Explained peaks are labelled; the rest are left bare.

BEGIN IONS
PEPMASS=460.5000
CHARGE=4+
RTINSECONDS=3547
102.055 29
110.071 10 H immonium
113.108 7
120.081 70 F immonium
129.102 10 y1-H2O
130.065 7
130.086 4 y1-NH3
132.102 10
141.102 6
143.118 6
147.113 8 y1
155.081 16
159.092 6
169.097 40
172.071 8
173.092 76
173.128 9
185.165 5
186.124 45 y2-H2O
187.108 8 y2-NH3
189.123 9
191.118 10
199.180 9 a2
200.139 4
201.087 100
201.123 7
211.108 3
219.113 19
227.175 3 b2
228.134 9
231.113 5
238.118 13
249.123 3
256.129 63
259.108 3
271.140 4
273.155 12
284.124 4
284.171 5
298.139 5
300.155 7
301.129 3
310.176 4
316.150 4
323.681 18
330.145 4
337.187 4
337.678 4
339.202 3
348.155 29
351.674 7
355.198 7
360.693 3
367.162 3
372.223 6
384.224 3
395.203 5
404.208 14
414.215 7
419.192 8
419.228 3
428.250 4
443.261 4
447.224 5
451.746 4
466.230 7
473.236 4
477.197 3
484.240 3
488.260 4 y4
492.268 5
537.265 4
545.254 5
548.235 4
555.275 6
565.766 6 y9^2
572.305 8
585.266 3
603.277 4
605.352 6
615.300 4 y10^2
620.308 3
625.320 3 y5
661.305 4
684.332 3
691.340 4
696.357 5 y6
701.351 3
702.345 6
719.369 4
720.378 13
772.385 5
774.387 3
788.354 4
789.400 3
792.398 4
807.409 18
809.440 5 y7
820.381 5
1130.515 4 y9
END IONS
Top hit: LLGNVLVC[Cysteinyl]VLAHHFGK (low, 40%); another sequence or form (low, 60%)

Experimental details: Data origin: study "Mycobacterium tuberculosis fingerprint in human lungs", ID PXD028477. Species in the dataset: Homo sapiens and Mycobacterium tuberculosis H37Rv. EBC lyophilised; 35 µg protein in 5% SDS, TCEP/chloroacetamide, S-Trap trypsin digestion; nanoLC C18 50 cm, 60 min gradient, Q Exactive HF-X DDA top12 HCD; Mascot search against human and M. tuberculosis H37Rv. The sample: material: exhaled breath condensate; extract: total protein, trypsin digest. Proteins were cut into peptides with trypsin. Instrument | Q Exactive HF-X.